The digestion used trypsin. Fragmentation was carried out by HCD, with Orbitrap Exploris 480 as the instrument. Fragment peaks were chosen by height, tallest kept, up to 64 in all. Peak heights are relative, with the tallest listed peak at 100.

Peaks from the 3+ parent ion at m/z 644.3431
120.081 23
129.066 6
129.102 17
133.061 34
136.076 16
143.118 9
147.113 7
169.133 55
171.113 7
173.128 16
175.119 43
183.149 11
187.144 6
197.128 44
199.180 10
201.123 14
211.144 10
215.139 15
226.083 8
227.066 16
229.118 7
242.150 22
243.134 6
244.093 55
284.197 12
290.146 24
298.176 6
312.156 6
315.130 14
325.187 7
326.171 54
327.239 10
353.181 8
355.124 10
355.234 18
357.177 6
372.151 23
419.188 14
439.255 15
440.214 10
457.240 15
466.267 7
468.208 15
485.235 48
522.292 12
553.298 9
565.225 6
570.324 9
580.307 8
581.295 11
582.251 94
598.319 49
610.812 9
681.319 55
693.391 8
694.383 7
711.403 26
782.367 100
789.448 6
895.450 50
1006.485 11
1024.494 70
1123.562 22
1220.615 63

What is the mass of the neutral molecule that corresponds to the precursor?
Result 1930.007 Da; calc: (m/z − 1.00728) × 3.

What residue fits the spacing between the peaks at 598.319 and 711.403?
The distance between the peaks is 113.084, which fits the residue mass of leucine or isoleucine (L/I), 113.084.

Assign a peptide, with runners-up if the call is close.
1. DQAGLIIPVEITVYEDR	0.99

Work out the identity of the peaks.
y1 at 175.119, y2 at 290.146, y3 at 419.188, y4 at 582.251, y5 at 681.319, y6 at 782.367, y7 at 895.450, y8 at 1024.494, y9 at 1123.562, y10 at 1220.615, y10²⁺ at 610.812, b2 at 244.093, b3 at 315.130, b4 at 372.151, b5 at 485.235, b6 at 598.319, b7 at 711.403, y4-NH3 at 565.225, y8-H2O at 1006.485, b2-H2O at 226.083, b2-NH3 at 227.066, b4-NH3 at 355.124, b5-NH3 at 468.208, b6-H2O at 580.307, b6-NH3 at 581.295, b7-H2O at 693.391, b7-NH3 at 694.383, a5 at 457.240, a6 at 570.324, int(AG) at 129.066, int(GL-CO) at 143.118, int(PV-CO) at 169.133, int(GL) at 171.113, int(TV-CO) at 173.128, int(IP-CO) at 183.149, int(IT-CO) at 187.144, int(PV) at 197.128, int(TV) at 201.123, int(IP) at 211.144, int(IT) at 215.139, int(VE) at 229.118, int(AGL) at 242.150, int(EI) at 243.134, int(GLI) at 284.197, int(PVE) at 326.171, int(AGLI) at 355.234, int(IPVE) at 439.255, imm(Y) at 136.076

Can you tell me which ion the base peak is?
That's y6 at m/z 782.367, in other words the last 6 residues (TVYEDR), charge 1+.

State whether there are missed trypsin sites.
There are none.